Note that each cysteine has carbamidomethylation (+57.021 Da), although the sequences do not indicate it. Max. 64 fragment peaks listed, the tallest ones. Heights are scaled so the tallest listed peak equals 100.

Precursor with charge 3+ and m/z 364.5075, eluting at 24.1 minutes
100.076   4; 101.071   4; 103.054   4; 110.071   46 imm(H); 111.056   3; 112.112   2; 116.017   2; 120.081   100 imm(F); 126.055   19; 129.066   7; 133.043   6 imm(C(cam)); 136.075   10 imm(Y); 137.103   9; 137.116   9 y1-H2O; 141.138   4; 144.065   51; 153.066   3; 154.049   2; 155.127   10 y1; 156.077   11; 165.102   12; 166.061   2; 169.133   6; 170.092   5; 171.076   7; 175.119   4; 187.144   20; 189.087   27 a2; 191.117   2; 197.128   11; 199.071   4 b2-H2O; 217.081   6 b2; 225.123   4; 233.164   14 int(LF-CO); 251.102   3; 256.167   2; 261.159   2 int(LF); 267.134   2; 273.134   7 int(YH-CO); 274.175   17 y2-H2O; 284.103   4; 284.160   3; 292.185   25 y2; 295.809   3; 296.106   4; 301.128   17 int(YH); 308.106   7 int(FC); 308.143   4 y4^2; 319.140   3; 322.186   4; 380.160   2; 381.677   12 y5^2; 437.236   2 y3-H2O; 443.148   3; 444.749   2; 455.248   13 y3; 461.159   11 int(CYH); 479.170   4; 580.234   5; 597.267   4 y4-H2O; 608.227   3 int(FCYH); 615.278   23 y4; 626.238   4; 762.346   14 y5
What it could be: {"DTLFCYHK[+8.0142]": 0.99}
Mods: a heavy SILAC label on K8
Precursor mass error: +0.9 ppm
Matched intensity: 61%
Bonds covered: 6 of 7
Neutral mass: 1090.501 Da
Order not fixed by the main ion series: D1-T2

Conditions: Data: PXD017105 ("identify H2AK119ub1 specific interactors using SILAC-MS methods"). The sample comes from Homo sapiens. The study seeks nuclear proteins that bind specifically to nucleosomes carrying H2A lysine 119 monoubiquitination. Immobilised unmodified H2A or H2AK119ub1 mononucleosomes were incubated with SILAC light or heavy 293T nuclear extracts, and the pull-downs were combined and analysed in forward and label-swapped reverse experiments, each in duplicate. The sample: strain: HEK293T; material: nuclear extract pull-down; extract: mononucleosome pull-down, in-gel digest; bait: H2AK119ub1 mononucleosome and unmodified H2A mononucleosome mixed. The protein sample was treated with trypsin for digestion. Mass spectrometer Q Exactive, fragmentation HCD.